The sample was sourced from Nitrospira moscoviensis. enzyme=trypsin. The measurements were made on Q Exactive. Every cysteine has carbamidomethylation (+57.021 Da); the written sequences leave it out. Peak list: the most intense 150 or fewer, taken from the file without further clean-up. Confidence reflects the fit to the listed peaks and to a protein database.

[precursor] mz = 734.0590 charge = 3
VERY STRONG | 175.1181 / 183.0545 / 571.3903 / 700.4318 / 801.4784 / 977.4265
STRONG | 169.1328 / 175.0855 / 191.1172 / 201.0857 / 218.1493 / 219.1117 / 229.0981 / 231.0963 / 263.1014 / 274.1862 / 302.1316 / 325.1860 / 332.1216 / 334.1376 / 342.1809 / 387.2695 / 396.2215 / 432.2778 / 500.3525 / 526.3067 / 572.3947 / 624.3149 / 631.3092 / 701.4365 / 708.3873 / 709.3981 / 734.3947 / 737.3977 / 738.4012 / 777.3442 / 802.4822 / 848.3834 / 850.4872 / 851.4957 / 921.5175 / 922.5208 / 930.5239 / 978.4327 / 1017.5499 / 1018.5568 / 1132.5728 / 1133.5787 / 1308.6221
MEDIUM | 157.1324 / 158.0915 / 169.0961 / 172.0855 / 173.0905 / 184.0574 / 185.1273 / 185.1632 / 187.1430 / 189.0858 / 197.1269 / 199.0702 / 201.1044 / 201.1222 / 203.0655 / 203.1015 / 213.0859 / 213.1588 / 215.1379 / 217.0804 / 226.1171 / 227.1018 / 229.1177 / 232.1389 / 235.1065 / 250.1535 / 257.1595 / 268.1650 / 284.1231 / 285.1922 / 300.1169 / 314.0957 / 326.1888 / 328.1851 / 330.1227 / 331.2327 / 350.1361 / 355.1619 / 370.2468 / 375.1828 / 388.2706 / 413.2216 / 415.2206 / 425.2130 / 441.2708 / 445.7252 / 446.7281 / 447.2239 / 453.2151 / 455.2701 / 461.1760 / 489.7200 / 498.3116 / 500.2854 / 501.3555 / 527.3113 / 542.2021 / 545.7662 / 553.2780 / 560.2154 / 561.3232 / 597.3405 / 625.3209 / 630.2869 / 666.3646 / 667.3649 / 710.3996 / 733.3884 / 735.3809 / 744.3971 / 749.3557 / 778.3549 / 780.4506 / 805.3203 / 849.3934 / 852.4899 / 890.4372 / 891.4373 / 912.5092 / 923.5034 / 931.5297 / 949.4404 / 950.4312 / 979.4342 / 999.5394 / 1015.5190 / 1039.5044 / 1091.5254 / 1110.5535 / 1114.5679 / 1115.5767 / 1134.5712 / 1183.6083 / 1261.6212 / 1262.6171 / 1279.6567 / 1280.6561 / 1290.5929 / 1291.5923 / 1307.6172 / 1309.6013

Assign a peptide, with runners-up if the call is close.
{"APVQPMLLAFDSETEALLVR": "near certain"}

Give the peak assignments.
y1 at 175.1181 | y2 at 274.1862 | y3 at 387.2695 | y4 at 500.3525 | y5 at 571.3903 | y6 at 700.4318 | y7 at 801.4784 | y8 at 930.5239 | y9 at 1017.5499 | y10 at 1132.5728 | y11 at 1279.6567 | b2 at 169.0961 | b3 at 268.1650 | b4 at 396.2215 | b6 at 624.3149 | b7 at 737.3977 | b8 at 850.4872 | b9 at 921.5175 | b11 at 1183.6083 | y1-NH3 at 158.0915 | y2-NH3 at 257.1595 | y3-NH3 at 370.2468 | y8-H2O at 912.5092 | y9-H2O at 999.5394 | y10-H2O at 1114.5679 | b3-H2O at 250.1535 | a7 at 709.3981 | LA-CO internal at 157.1324 | PV-CO internal at 169.1328 | EA-CO internal at 173.0905 | LA internal at 185.1273 | LV-CO internal at 185.1632 | SE-CO internal at 189.0858 | AF-CO internal at 191.1172 | PV internal at 197.1269 | SE-H2O internal at 199.0702 | EA internal at 201.0857 | PM-CO internal at 201.1044 | DS internal at 203.0655 | ET-CO internal at 203.1015 | ET-H2O internal at 213.0859 | LV internal at 213.1588 | SE internal at 217.0804 | AF internal at 219.1117 | QP internal at 226.1171 | PM internal at 229.0981 | ET internal at 231.0963 | FD-CO internal at 235.1065 | FD internal at 263.1014 | TEA-H2O internal at 284.1231 | TEA internal at 302.1316 | PVQ internal at 325.1860 | AFD internal at 334.1376 | PML internal at 342.1809 | LAFD internal at 447.2239 | PMLL internal at 455.2701 | PMLLA internal at 526.3067 | PVQPM internal at 553.2780 | PVQPML internal at 666.3646 | PVQ internal iso1 at 326.1888 | y3 iso1 at 388.2706 | y4 iso1 at 501.3555 | PMLLA internal iso1 at 527.3113 | y5 iso1 at 572.3947 | b6 iso1 at 625.3209 | PVQPML internal iso1 at 667.3649 | y6 iso1 at 701.4365 | a7 iso1 at 710.3996 | b7 iso1 at 738.4012 | y7 iso1 at 802.4822 | b8 iso1 at 851.4957 | b9 iso1 at 922.5208 | y8 iso1 at 931.5297 | y9 iso1 at 1018.5568 | y10-H2O iso1 at 1115.5767 | y10 iso1 at 1133.5787 | y11 iso1 at 1280.6561

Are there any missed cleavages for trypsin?
None present.